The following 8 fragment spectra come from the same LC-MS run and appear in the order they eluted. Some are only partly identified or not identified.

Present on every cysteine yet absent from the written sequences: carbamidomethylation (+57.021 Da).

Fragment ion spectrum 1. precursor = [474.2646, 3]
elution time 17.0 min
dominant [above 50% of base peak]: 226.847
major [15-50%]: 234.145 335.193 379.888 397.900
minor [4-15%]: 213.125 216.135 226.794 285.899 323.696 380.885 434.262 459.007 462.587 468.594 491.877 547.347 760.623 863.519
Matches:
1. KEYHTSKLVTSK - 90%
Calculated monoisotopic mass: 1419.7722 Da
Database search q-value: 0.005
Precursor neutral mass: 1419.772 Da
Fragment assignments: y2 at 234.145 | y3 at 335.193 | y4 at 434.262 | y5 at 547.347 | y8 at 863.519 | y2-H2O at 216.135 | p-NH3³⁺ at 468.594

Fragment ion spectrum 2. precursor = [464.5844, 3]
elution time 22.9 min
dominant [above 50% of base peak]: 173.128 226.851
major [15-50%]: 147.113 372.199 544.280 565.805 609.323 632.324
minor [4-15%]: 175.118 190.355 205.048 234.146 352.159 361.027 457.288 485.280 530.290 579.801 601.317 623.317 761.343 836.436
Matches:
1. RASGIPDRFSASK - 90%
Calculated monoisotopic mass: 1390.7317 Da
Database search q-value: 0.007
Taxon: Equus caballus
Precursor neutral mass: 1390.731 Da
Fragment assignments: y1 at 147.113 | y2 at 234.146 | b4 at 372.199 | b5 at 485.280 | b10²⁺ at 544.280 | b11²⁺ at 579.801 | b12²⁺ at 623.317 | y10-H2O²⁺ at 530.290 | y12-H2O²⁺ at 609.323 | b8-NH3 at 836.436 | a5 at 457.288

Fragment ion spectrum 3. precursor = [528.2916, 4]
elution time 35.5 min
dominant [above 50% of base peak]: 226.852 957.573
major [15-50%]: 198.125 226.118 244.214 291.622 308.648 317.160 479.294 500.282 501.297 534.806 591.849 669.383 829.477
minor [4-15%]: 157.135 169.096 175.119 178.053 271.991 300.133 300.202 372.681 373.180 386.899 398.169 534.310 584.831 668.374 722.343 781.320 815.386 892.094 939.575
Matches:
1. CKVNNQALPQPIERTITK - 90%
Calculated monoisotopic mass: 2109.1365 Da
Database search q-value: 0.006
Precursor neutral mass: 2109.137 Da
Fragment assignments: y8 at 957.573 | y8²⁺ at 479.294 | y10²⁺ at 591.849 | b5²⁺ at 308.648 | b6²⁺ at 372.681 | b7 at 815.386 | y8-H2O at 939.575 | y9-H2O²⁺ at 534.310 | y9-NH3²⁺ at 534.806 | b5-NH3²⁺ at 300.133 | int(IERT) at 500.282

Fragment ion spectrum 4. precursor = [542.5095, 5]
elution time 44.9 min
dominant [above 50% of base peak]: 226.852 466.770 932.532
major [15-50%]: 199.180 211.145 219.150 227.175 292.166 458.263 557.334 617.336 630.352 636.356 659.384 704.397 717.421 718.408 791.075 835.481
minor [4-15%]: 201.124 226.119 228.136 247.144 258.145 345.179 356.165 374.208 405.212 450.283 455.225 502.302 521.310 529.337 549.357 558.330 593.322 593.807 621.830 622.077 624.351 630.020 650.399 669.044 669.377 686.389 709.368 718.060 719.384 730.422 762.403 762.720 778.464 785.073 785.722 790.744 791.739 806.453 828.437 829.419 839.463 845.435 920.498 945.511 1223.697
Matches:
1. KESLVFVQTDKPIYKPGQTVKFR - 99%
Calculated monoisotopic mass: 2707.5061 Da
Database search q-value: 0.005
Taxon: Equus caballus
Precursor neutral mass: 2707.511 Da
Fragment assignments: y3 at 450.283 | y4 at 549.357 | y5 at 650.399 | y6 at 778.464 | y7 at 835.481 | y8 at 932.532 | y8²⁺ at 466.770 | y10 at 1223.697 | y12²⁺ at 717.421 | y13³⁺ at 521.310 | y17³⁺ at 669.044 | y18³⁺ at 718.060 | b2 at 258.145 | b3 at 345.179 | b4 at 458.263 | b5 at 557.334 | b6 at 704.397 | b6-H2O at 686.389 | a5 at 529.337 | int(PIY) at 374.208 | int(KPIY) at 502.302 | y17³⁺ iso1 at 669.377

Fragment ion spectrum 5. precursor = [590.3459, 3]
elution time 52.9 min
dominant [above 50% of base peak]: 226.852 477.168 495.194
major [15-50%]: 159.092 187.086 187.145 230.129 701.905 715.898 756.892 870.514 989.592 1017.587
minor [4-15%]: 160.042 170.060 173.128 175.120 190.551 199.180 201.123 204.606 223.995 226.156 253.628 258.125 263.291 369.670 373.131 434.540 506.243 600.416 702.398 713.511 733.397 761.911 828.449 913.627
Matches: no reliable match
Precursor neutral mass: 1768.016 Da

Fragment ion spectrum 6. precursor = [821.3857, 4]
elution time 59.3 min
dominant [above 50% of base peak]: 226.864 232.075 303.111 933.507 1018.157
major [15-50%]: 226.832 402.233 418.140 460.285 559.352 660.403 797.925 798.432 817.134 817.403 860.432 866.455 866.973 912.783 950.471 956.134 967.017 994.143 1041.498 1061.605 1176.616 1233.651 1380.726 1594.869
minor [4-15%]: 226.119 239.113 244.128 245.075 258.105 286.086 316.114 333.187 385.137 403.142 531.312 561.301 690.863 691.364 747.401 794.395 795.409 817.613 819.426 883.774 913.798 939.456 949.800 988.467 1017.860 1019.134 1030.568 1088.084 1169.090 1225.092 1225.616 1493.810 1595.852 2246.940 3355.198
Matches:
1. CAADESAENCDKSLHTLFGDKLCTVATLR - 99%
Calculated monoisotopic mass: 3281.5115 Da
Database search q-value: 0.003
Taxon: Equus caballus
Precursor neutral mass: 3281.514 Da
Fragment assignments: y4 at 460.285 | y5 at 559.352 | y6 at 660.403 | y8 at 933.507 | y9 at 1061.605 | y9²⁺ at 531.312 | y11 at 1233.651 | y12 at 1380.726 | y12²⁺ at 690.863 | y13 at 1493.810 | y13²⁺ at 747.401 | y14 at 1594.869 | y14²⁺ at 797.925 | y15²⁺ at 866.455 | y18²⁺ at 1030.568 | y19²⁺ at 1088.084 | y23³⁺ at 883.774 | y24³⁺ at 912.783 | y26³⁺ at 994.143 | y28³⁺ at 1041.498 | b2 at 232.075 | b3 at 303.111 | b4 at 418.140 | p-NH3⁴⁺ at 817.134 | int(HT) at 239.113 | int(DK) at 244.128 | int(DE) at 245.075 | int(AAD) at 258.105 | int(ADE) at 316.114 | int(ADES) at 403.142 | y12²⁺ iso1 at 691.364 | y14²⁺ iso1 at 798.432

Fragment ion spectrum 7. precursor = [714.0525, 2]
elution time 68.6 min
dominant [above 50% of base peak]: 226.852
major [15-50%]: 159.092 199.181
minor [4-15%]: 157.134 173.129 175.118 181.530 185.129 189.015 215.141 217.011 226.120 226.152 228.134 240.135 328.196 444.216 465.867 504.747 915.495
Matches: unknown
Precursor neutral mass: 1426.090 Da

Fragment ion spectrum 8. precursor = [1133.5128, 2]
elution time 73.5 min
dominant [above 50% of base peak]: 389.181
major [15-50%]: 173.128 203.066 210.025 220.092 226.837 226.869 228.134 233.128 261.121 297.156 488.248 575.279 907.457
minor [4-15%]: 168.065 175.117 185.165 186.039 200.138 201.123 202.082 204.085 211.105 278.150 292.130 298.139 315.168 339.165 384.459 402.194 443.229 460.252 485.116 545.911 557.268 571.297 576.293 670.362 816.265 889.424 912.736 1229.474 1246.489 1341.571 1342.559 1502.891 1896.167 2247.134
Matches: unknown
Precursor neutral mass: 2265.011 Da

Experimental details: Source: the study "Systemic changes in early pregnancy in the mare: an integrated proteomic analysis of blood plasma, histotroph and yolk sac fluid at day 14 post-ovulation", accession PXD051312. This sample is of Equus caballus origin. Experimental condition: health: non-pregnant; time: day 14 post-ovulation. The digestion used trypsin. Fragmentation was done with HCD.